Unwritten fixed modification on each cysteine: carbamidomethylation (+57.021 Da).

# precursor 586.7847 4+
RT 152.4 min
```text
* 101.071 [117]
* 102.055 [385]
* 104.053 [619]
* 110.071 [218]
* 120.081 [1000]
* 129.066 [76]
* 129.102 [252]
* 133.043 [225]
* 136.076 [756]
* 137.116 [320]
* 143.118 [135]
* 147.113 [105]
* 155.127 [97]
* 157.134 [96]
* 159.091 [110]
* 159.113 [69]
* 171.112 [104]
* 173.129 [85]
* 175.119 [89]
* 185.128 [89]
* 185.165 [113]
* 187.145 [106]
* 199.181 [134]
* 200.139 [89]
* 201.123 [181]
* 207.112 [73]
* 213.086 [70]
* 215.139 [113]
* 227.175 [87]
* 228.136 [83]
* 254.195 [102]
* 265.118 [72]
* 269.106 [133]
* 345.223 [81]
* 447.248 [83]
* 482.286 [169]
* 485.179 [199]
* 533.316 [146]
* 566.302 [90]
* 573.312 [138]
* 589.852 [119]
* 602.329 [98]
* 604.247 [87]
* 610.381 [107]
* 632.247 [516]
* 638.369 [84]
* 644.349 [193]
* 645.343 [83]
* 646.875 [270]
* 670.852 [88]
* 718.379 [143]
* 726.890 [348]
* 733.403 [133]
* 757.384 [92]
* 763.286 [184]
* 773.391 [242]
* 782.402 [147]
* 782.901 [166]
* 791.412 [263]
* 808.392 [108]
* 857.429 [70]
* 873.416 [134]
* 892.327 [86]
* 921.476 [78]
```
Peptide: HMSEFMECNLNELVKHGLR (very high)
Elemental formula: C99H158N30O30S3
Monoisotopic mass: 2343.0922 Da
Precursor mass error: +7.4 ppm
Matched intensity: 55%
Protein: Proteasome subunit alpha type-1 (PSMA1, P25786)
Residues: 175-193
Taxon: Homo sapiens
Labelled peaks:
F immonium 120.081
M immonium 104.053
b5 632.247
E immonium 102.055
y12²⁺ 726.890
y11²⁺ 646.875
y13²⁺ 791.412
C(cam) immonium 133.043
H immonium 110.071
b4 485.179
b6 763.286
y4 482.286
y13-NH3²⁺ 782.901
y13-H2O²⁺ 782.402
y9²⁺ 533.316
y12-NH3²⁺ 718.379
internal GL-CO 143.118
b2 269.106
y10²⁺ 589.852
y5 610.381
internal GL 171.112
y1 175.119
internal NL-CO 200.139
b7 892.327
y11-NH3²⁺ 638.369
internal NL 228.136
y3 345.223

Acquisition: In terms of species, the sample is from Homo sapiens. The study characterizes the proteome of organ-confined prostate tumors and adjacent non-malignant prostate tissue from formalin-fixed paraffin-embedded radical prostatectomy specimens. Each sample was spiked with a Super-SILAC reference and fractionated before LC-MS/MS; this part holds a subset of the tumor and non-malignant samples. Experimental condition: material: prostate tissue (FFPE radical prostatectomy); extract: whole cell protein extract, SAX fractionated; method: Super-SILAC spike-in reference, Q Exactive. Enzymatic digestion was performed using trypsin. These are HCD spectra.